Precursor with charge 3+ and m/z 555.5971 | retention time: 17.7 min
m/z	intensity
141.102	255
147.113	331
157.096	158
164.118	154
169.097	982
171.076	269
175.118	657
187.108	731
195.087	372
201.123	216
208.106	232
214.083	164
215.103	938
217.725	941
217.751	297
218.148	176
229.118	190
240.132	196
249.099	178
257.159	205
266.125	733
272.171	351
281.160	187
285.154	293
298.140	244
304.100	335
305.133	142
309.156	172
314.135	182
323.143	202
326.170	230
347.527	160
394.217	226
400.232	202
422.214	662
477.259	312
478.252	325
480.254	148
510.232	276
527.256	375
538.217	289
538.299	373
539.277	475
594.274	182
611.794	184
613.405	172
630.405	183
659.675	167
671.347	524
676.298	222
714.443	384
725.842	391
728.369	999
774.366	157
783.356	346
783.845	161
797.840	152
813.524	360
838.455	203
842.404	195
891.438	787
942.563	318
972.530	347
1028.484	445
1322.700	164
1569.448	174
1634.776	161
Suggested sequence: VDVEGHHYGPSSPQR (near certain, 99%)
Intensity explained: 30%
Bond coverage: 10 of 14
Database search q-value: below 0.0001
Taxon: Bos taurus
Measured neutral mass: 1663.769 Da
Peak labels: 175.118 = y1 | 400.232 = y3 | 671.347 = y6 | 728.369 = y7 | 891.438 = y8 | 1028.484 = y9 | 611.794 = y11^2 | 676.298 = y12^2 | 725.842 = y13^2 | 783.356 = y14^2 | 215.103 = b2 | 774.366 = b7 | 187.108 = a2

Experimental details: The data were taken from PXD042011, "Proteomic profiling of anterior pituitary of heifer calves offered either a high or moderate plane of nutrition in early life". Species sampled: Bos taurus. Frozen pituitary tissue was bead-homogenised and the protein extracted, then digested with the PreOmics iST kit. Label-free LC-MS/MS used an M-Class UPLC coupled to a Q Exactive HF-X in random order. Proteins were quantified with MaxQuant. Recorded for this sample: material: anterior pituitary; time: 21 weeks of age. Proteins were cut into peptides with trypsin. MS/MS fragmentation: HCD.